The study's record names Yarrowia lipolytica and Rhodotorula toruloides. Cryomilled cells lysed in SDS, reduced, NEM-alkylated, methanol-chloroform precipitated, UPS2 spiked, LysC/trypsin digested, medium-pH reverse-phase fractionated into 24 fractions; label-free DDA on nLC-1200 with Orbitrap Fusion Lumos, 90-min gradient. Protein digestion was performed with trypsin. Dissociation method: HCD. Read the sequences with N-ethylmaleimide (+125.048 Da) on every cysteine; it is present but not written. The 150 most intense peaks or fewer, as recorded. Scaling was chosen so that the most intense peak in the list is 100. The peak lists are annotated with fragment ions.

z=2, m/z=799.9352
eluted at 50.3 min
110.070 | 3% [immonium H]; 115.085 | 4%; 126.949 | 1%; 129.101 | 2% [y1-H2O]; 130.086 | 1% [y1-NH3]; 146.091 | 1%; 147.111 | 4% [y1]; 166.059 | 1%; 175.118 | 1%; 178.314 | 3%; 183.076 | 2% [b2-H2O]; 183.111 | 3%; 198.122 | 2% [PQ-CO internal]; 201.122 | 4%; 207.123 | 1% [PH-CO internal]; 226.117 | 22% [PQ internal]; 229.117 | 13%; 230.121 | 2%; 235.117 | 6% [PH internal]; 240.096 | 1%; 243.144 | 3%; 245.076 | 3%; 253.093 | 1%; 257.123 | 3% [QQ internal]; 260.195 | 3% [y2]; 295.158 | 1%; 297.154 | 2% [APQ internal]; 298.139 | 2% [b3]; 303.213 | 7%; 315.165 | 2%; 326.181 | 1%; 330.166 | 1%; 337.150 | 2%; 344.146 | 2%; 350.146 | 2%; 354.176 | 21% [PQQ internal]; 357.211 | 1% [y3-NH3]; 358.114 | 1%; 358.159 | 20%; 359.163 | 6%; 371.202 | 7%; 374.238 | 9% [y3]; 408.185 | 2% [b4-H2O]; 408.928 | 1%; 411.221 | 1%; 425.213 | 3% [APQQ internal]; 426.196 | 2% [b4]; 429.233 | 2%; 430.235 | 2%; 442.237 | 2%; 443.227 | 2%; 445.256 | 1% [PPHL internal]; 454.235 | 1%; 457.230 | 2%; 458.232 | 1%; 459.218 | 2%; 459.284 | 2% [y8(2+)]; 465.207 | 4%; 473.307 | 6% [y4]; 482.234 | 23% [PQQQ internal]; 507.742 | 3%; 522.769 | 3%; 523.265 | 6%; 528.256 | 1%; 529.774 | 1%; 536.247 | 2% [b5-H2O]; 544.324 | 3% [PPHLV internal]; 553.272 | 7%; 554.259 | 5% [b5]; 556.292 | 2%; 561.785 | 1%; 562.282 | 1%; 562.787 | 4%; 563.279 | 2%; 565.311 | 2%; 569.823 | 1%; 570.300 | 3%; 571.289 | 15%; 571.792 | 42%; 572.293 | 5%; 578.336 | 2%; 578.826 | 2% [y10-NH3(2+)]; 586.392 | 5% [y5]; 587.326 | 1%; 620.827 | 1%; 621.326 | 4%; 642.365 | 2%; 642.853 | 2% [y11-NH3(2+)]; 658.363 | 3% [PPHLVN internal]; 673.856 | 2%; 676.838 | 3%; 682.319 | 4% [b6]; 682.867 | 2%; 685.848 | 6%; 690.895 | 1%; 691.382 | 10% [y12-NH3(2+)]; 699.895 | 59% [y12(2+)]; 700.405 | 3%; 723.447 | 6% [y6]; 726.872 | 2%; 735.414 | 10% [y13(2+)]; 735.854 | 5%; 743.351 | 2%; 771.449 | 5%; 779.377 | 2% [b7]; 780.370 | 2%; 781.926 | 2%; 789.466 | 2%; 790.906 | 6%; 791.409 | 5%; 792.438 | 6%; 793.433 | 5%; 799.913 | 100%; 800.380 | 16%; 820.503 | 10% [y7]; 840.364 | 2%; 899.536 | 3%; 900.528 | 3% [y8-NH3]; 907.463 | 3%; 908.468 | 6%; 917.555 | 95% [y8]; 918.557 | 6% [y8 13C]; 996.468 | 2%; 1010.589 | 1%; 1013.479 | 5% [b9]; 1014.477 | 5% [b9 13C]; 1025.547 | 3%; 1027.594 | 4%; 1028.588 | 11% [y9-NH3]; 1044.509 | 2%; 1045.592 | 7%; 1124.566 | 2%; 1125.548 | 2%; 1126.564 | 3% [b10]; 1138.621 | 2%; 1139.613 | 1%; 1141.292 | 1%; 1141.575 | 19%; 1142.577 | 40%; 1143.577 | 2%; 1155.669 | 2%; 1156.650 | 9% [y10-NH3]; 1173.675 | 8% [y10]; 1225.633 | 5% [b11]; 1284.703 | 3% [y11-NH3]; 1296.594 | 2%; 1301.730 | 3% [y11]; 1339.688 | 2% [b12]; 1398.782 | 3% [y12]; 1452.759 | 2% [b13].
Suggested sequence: (+42.01)-SAPQQQPPHLVNLK (prob. 99%)
Modified residues: acetylation on the N-terminus
Precursor mass error: -1.1 ppm
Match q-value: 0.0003
Residues whose order the peaks leave open: none